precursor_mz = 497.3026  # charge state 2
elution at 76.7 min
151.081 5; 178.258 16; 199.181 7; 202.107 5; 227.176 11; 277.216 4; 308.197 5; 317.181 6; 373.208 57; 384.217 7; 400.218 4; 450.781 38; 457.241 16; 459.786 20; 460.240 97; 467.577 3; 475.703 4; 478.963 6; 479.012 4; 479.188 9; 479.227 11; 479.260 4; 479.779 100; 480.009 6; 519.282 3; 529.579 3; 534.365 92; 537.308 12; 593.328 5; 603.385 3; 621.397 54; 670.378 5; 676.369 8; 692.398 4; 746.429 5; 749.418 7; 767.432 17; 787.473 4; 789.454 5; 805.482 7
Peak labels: 373.21: y4 | 460.24: y5 | 670.38: y7 | 767.43: y8 | 227.18: b2 | 534.37: b5 | 621.40: b6 | 805.48: b8 | 749.42: y8-18 | 603.39: b6-18 | 787.47: b8-18 | 199.18: a2 | 308.20: LPP internal
Potential peptides:
* LLPPLSPSLG (99%)
Molecular formula: C47H80N10O13
Matched intensity: 54%
Organism: Homo sapiens
Observed mass: 992.591 Da
Order not fixed by the main ion series: P4-L5, P7-S8, L9-G10
Likely interfering peptide: SLAQYLINA [z=2] - 317.18: y3 | 400.22: b4 | 593.33: y5 | 676.37: b6 | 789.45: b7

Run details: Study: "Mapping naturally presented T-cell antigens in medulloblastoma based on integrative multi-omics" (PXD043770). Sample organism: Homo sapiens. No protease step here; the peptides were measured undigested. Instrument = Orbitrap Fusion Lumos; fragmentation = CID.